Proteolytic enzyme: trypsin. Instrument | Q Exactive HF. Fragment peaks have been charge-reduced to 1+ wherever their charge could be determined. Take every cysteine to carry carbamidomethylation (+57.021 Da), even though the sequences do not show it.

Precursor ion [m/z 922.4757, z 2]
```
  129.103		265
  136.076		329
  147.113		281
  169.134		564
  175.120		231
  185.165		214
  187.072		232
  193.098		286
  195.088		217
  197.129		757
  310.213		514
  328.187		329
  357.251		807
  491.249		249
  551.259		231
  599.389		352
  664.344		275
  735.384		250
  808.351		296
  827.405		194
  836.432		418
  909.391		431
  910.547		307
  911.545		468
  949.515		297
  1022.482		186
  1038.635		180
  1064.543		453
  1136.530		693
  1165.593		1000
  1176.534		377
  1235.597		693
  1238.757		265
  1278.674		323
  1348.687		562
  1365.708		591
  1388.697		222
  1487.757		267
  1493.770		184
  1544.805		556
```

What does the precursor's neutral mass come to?
Computed: 1842.937 Da. Method: (m/z − 1.00728) × 2.

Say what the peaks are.
y1 = 147.113 | y5 = 491.249 | y8 = 808.351 | y9 = 909.391 | y10 = 1022.482 | y11 = 1136.530 | y12 = 1235.597 | y13 = 1348.687 | y15 = 1544.805 | b2 = 187.072 | y1-H2O = 129.103 | b15-H2O = 1493.770 | int. IPV = 310.213

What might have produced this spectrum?
1) EGIPVIVNLTAMDSADAK	firm, 99%